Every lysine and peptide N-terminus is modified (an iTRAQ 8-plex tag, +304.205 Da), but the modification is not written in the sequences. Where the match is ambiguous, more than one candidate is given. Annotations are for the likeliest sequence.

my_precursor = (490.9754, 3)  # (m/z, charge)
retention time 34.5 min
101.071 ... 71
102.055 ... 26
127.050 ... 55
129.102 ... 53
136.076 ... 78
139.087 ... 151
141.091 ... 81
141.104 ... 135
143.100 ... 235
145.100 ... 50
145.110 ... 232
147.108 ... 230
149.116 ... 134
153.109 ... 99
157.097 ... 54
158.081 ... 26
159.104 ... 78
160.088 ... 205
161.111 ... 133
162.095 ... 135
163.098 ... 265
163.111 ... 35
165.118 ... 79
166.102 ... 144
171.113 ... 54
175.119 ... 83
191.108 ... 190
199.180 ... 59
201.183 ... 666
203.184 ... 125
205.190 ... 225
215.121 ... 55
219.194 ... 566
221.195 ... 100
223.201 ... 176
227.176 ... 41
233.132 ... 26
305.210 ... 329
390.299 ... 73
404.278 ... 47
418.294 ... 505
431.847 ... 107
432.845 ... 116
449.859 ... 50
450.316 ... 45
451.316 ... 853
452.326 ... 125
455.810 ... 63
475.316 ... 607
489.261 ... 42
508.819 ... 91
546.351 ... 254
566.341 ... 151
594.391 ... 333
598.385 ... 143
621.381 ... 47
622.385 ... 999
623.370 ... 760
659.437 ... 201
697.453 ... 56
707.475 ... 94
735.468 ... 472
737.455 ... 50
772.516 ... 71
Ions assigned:
ion	m/z
y(1) +K	451.316
y(2) +D	566.341
y(3) +G	623.370
b(1) +L	418.294
b(2) +G	475.316
b(3) +F	622.385
b(4) +L	735.468
a(1)	390.299
a(3)	594.391
a(4)	707.475
int(LG)	171.113
int(LL-28)	199.180
int(LL)	227.176
intact tag	305.210
Top candidate: LGFLLGDK
Reliability: 99%
Modified residues: only the fixed ones
Bond coverage: 7 of 7
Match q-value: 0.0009
Order taken from the database: none

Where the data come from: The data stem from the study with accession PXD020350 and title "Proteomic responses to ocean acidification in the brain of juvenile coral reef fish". Origin (species): Acanthochromis polyacanthus. Recorded for this sample: material: whole brain; time: juvenile, 5 weeks old; extract: protein, tryptic peptides, SCX fractionated; mixed channels: control and elevated CO2 (short-term, long-term, inter-generational) for sensitive and tolerant parental phenotypes. Proteins were proteolysed with trypsin. Analysis was carried out on Q Exactive HF.